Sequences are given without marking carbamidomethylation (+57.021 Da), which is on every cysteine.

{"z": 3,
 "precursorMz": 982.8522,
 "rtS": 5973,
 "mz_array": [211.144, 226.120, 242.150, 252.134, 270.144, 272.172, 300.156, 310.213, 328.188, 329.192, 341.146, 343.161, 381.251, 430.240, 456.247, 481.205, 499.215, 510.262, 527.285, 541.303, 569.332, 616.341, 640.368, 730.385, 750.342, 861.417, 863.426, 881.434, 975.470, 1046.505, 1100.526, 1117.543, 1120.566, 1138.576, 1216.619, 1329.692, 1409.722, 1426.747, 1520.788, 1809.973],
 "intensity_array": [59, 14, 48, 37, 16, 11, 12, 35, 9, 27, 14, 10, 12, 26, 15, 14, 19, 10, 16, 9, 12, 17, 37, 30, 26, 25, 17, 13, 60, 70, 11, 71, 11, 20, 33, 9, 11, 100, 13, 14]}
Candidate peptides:
#1 LQVDLAPQDGTPATLPLVAANMNSVTGPR (prob. 0.99)
Molecular formula: C127H212N36O42S
Calculated monoisotopic mass: 2945.5281 Da
Matched intensity: 88%
Bond coverage: 17 of 28
Source protein: GMP reductase (guaB1, A0AAJ5V6T2)
Position in protein: 30-58
Neutral mass: 2945.535 Da
Fragment annotation: 272.172: y(2) | 329.192: y(3) | 430.240: y(4) | 616.341: y(6) | 730.385: y(7) | 861.417: y(8) | 975.470: y(9) | 1046.505: y(10) | 1117.543: y(11) | 1216.619: y(12) | 1329.692: y(13) | 1426.747: y(14) | 242.150: b(2) | 456.247: b(4) | 569.332: b(5) | 640.368: b(6) | 1138.576: b(11) | 1520.788: b(15) | 1100.526: y(11)-NH3 | 1409.722: y(14)-NH3 | 1120.566: b(11)-H2O | 211.144: internal-LP | 226.120: internal-PQ | 252.134: internal-TPA-H2O | 270.144: internal-TPA | 300.156: internal-DLA | 310.213: internal-PLV | 328.188: internal-VDL | 341.146: internal-PQD | 343.161: internal-QVD | 381.251: internal-PLVA | 499.215: internal-PQDGT

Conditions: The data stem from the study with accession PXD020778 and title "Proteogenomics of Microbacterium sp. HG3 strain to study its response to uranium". Species of origin: Microbacterium sp. Experimental condition: strain: HG3. Digestion protease: trypsin. Instrument of acquisition: Q Exactive HF.